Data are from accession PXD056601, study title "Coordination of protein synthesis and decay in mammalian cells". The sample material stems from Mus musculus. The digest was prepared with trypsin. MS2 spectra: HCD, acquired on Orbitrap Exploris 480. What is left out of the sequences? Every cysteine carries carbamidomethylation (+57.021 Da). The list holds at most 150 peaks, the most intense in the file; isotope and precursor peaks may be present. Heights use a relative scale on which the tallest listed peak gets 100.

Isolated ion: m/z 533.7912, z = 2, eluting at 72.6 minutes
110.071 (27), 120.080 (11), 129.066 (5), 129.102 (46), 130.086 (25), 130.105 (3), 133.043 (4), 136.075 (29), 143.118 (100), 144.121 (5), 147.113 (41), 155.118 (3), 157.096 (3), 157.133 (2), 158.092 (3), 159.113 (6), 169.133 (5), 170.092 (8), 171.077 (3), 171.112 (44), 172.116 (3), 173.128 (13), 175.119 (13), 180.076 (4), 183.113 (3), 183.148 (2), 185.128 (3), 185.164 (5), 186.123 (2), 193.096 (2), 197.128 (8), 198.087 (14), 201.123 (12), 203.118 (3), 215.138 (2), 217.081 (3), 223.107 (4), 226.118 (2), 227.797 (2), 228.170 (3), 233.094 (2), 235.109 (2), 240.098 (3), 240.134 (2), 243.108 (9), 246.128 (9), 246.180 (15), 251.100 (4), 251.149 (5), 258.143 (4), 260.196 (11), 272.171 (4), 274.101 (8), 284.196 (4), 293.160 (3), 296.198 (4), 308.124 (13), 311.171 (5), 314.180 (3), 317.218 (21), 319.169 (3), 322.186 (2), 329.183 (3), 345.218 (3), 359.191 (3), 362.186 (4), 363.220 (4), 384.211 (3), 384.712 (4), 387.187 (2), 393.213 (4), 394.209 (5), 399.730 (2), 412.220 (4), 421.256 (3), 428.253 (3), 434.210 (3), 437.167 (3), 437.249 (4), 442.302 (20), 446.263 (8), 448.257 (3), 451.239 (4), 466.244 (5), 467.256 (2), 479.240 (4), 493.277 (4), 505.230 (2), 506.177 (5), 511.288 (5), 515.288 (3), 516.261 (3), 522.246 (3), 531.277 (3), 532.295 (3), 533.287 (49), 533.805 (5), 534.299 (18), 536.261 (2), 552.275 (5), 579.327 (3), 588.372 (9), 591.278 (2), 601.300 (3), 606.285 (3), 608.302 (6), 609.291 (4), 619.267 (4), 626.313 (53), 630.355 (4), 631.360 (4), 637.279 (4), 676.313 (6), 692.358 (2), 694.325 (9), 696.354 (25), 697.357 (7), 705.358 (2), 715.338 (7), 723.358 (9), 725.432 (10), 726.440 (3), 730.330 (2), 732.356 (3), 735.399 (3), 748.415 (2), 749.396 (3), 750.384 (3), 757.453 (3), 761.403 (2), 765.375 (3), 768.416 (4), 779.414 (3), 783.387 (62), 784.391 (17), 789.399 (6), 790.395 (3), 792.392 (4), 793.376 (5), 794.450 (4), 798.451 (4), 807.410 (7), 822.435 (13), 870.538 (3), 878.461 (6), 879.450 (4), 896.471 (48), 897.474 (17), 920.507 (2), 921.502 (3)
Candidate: AVLSYSEGLK
Probability correct: 99%
Other contenders: none
Modifications: none | Calculated monoisotopic mass: 1065.5706 Da | Precursor error: -2.6 ppm | Share of listed intensity explained: 47% | Bond coverage: 7 of 9 | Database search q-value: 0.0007 | Protein match: Tetratricopeptide repeat protein 4 (Ttc4, Q8R3H9) | Protein positions: 98-107 | Taxon: Mus musculus
Fragment assignments: 129.102 -> y1-H2O, 130.086 -> y1-NH3, 130.105 -> y1-H2O M+1, 136.075 -> Imm-Y, 143.118 -> a2, 144.121 -> a2 M+1, 147.113 -> y1, 171.112 -> b2, 172.116 -> b2 M+1, 173.128 -> internal LS-CO, 183.113 -> internal LS-H2O, 201.123 -> internal LS, 217.081 -> internal SE, 258.143 -> y5-H2O(2+), 260.196 -> y2, 274.101 -> internal SEG, 284.196 -> b3, 317.218 -> y3, 387.187 -> internal SEGL, 428.253 -> y4-H2O, 437.167 -> internal YSEG, 446.263 -> y4, 516.261 -> y5-NH3, 696.354 -> y6, 697.357 -> y6 M+1, 732.356 -> b7-H2O, 765.375 -> y7-H2O, 783.387 -> y7, 784.391 -> y7 M+1, 878.461 -> y8-H2O, 879.450 -> y8-NH3, 896.471 -> y8, 897.474 -> y8 M+1